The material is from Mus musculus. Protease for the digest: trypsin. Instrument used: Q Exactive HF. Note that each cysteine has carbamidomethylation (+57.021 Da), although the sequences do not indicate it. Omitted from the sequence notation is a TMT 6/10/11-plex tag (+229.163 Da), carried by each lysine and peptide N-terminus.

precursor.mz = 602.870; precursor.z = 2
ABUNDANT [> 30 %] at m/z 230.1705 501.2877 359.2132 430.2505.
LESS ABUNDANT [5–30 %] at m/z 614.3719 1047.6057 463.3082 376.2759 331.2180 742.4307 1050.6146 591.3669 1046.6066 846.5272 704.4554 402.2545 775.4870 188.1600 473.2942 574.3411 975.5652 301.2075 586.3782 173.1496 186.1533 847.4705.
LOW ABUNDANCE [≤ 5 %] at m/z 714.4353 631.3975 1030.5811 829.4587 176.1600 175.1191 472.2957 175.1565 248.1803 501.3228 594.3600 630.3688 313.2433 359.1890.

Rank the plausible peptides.
EAALQSK - high

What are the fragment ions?
y1 = 376.28, y2 = 463.31, y3 = 591.37, y4 = 704.46, y5 = 775.49, y6 = 846.53, b1 = 359.21, b2 = 430.25, b3 = 501.29, b4 = 614.37, b5 = 742.43, b6 = 829.46, y3-NH3 = 574.34, a1 = 331.22, a2 = 402.25, a3 = 473.29, a4 = 586.38, a5 = 714.44, prec-NH3++ = 594.36, whole tag = 230.17

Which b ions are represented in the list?
b1, b2, b3, b4, b5 and b6.

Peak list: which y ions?
y1, y2, y3, y4, y5 and y6.

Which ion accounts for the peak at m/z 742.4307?
Peak m/z 742.4307 -> b5: the first 5 residues (EAALQ), charge 1+.